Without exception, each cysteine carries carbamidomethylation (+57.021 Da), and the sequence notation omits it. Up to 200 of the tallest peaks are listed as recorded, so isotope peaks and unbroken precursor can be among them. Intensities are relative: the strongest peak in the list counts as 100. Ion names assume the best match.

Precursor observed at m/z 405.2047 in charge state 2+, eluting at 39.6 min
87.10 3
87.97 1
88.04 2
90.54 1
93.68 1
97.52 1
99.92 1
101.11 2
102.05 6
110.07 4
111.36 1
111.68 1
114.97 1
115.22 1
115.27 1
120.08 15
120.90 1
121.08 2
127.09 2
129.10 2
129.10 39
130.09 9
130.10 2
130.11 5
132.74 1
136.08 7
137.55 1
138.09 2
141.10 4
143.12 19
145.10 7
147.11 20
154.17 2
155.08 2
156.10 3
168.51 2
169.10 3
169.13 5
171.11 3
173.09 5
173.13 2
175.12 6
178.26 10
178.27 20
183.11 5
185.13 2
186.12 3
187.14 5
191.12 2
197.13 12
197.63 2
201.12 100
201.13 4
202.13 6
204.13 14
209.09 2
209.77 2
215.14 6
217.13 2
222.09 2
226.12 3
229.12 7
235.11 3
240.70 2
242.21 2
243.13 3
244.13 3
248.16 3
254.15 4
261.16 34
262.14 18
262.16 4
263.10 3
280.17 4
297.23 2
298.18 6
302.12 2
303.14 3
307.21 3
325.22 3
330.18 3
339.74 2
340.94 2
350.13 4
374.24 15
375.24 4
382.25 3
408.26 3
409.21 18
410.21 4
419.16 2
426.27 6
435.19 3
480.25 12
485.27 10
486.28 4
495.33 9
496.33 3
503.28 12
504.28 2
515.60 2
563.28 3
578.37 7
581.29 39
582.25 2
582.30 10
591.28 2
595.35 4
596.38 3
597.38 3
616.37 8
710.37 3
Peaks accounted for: 147.11 y(1)+ +K; 262.14 y(2)+ +D; 409.21 y(3)+ +F; 480.25 y(4)+ +A; 581.29 y(5)+ +T; 229.12 b(2)+ +DL; 129.10 y(1)-H2O+; 130.09 y(1)-NH3+; 244.13 y(2)-H2O+; 563.28 y(5)-H2O+; 88.04 a(1)+; 201.12 a(2)+; 435.19 int TAFD; 101.11 imm(K); 120.08 imm(F); 121.08 imm(F) isotope; 130.11 y(1)-H2O+ isotope; 202.13 a(2)+ isotope; 410.21 y(3)+ isotope; 582.30 y(5)+ isotope
Rank 1: DLTAFDK [95%]
PTMs: none; Formula: C36H56N8O13; Explained intensity: 44%; Cleavages seen: 5 of 6; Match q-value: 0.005; Protein: Leukotriene A(4) hydrolase (LTA4H, A0A8I5NWJ3); Position in protein: 574-580; Neutral mass: 808.395 Da; Stretches of unproven order: D1-L2
Looks chimeric with: GIKPVTLELGGK (3+, m/z 404.58): 171.11 b(2)+; 204.13 y(2)+; 261.16 y(3)+; 374.24 y(4)+; 495.33 b(5)+; 503.28 y(5)+; 616.37 y(6)+

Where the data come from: Conditions of this sample: organism: Papio (baboon). Protease used: trypsin. Mass spectrometer: Orbitrap Fusion Lumos. Fragmentation method: HCD.